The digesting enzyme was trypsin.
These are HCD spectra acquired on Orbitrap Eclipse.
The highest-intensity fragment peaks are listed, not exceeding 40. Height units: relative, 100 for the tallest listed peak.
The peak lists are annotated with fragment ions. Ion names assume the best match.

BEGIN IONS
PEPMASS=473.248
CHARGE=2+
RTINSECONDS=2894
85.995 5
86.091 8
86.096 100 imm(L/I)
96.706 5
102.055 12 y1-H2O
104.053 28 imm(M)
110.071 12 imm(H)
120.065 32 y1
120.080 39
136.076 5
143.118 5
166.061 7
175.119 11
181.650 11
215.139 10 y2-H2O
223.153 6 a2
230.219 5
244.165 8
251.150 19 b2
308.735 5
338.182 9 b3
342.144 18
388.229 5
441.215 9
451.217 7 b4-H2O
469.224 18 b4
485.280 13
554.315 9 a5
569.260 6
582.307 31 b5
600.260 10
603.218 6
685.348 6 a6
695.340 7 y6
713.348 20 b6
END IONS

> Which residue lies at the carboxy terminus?
Threonine [T].

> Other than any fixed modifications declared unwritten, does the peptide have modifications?
Nope.

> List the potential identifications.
{"LHSMIMLT": "very strong"}

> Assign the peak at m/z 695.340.
The identity of the m/z 695.340 peak is y6: the last 6 residues (SMIMLT), charge 1+.

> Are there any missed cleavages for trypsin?
No missed cleavages.